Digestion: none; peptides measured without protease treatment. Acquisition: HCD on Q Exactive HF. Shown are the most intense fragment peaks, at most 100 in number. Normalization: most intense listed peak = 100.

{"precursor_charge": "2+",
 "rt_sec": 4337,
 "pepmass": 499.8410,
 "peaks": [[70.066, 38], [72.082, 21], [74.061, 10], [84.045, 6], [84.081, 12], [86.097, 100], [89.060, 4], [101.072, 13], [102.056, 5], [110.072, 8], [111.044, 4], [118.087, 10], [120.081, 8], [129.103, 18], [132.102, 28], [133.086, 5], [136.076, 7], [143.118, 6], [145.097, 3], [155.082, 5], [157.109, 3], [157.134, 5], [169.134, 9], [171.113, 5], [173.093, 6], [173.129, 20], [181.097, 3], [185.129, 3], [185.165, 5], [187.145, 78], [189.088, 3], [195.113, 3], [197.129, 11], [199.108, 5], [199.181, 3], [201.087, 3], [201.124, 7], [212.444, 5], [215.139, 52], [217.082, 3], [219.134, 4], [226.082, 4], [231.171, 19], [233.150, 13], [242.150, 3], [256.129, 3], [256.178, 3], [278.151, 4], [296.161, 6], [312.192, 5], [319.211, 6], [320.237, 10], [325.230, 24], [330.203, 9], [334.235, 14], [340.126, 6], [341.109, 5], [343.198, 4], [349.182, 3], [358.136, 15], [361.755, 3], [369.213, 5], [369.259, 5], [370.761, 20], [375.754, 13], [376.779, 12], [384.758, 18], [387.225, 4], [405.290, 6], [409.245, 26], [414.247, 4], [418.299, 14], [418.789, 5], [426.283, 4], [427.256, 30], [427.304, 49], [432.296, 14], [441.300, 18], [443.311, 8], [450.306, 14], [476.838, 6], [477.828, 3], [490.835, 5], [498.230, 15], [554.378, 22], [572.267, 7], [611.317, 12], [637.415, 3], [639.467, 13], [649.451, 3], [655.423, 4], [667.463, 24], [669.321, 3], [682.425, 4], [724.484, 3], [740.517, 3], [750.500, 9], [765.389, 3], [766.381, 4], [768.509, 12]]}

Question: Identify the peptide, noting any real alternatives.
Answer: RVLGKITLV
Chance of being right: 99%

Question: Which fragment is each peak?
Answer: imm(L/I) = 86.097, b6 = 667.463, b6-H2O^2+ = 325.230, b5 = 554.378, imm(V) = 72.082, y2 = 231.171, b7^2+ = 384.758, b8^2+ = 441.300, b6^2+ = 334.235, b8-H2O^2+ = 432.296, a6 = 639.467, b7-H2O^2+ = 375.754, imm(K-NH3) = 84.081, b7 = 768.509, imm(T) = 74.061, y1 = 118.087, b7-H2O = 750.500, b3 = 369.259, prec-H2O^2+ = 490.835, b4 = 426.283, b6-H2O = 649.451, a7 = 740.517, b2 = 256.178